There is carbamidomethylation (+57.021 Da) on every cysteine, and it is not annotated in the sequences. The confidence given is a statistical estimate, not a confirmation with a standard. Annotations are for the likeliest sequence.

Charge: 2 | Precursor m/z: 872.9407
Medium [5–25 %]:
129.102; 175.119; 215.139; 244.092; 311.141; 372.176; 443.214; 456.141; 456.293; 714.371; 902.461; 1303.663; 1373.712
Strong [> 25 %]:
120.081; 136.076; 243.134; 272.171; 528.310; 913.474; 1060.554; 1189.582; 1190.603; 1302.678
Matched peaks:
| m/z | ion |
|---|---|
| 175.119 | y1 |
| 272.171 | y2 |
| 456.293 | y4 |
| 714.371 | y6 |
| 913.474 | y8 |
| 1060.554 | y9 |
| 1189.582 | y10 |
| 1302.678 | y11 |
| 1373.712 | y12 |
| 243.134 | b2 |
| 372.176 | b3 |
| 443.214 | b4 |
| 215.139 | a2 |
| 120.081 | imm F |
Proposed peptides: {"IEEALEFAQEELAPR": 0.99}
Elemental formula: C77H121N19O27
Share of listed intensity explained: 73%
Bonds covered: 10 of 14
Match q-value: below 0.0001
Protein: CTLH domain-containing protein (LOC101263084, A0A3Q7FDD0)
Residues: 132-146
Organism: Solanum lycopersicum
Neutral mass: 1743.867 Da
Residues the ladder does not order: I1-E2, A8-Q9, L12-A13

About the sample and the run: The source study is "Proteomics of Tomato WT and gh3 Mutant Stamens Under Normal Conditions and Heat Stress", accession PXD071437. In terms of species, the sample is from Solanum lycopersicum. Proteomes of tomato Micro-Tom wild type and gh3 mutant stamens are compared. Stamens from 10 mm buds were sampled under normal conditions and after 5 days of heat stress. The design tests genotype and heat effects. Conditions of this sample: strain: Micro-Tom; material: stamens from 10 mm floral buds. Proteolysis: trypsin. Analysis was carried out on Q Exactive.